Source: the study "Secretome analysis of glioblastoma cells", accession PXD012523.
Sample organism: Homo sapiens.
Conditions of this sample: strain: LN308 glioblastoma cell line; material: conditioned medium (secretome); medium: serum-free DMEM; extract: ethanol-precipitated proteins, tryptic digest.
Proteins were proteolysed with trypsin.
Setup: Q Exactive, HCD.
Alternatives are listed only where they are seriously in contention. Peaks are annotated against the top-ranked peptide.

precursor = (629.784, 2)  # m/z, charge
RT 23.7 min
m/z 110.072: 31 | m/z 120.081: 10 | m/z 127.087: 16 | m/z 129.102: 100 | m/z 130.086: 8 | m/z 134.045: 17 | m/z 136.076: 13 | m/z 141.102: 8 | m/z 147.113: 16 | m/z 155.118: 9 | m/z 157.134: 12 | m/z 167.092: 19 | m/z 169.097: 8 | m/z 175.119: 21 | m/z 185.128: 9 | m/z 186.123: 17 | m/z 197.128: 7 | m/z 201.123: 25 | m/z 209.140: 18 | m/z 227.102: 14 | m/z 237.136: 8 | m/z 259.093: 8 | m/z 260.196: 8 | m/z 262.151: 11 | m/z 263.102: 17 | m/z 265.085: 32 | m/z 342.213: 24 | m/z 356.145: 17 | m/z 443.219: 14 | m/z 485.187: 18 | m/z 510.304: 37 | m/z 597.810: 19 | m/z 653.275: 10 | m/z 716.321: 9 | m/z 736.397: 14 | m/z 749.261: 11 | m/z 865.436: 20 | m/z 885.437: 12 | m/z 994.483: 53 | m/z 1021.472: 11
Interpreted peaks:
134.045	y1
265.085	y2
342.213	b4
356.145	int. PEE
485.187	int. PEEE
510.304	b6
653.275	int. PAPEEE
736.397	b8
749.261	y6
865.436	b9
994.483	b10
Interpretation: KAAAPAPEEEMD, probability 99%
Mods: none; Formula: C52H83N13O21S; Calculated mass: 1257.5547 Da; Explained intensity: 35%; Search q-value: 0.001; Source protein: Elongation factor 1-gamma (EEF1G, P26641); Organism: Homo sapiens; Cleavage: one end was not made by the enzyme; Order taken from the database: K1-A4, P5-A6, P7-E8